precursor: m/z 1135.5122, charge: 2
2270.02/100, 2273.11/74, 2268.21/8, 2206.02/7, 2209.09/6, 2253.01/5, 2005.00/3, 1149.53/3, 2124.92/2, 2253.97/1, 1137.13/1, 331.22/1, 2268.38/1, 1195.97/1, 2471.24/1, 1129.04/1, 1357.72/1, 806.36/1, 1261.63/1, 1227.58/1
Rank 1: GSGTQLFDHIAEC(cam)LANFM(ox)DK
Posterior probability: 0.60
Alternatives: none
Assignments: 806.36 = b8 | 2270.02 = prec

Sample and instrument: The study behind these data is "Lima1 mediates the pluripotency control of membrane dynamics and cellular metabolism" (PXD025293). The sample was obtained from Mus musculus. Recorded for this sample: treatment: proximity-dependent biotinylation of Lima1 interactors; extract: anti-biotin antibody enrichment of biotinylated peptides. Protease used: trypsin. Measured on timsTOF Pro. These are deconvoluted peaks, so an ion of higher charge, the precursor included, can appear at its 1+ m/z.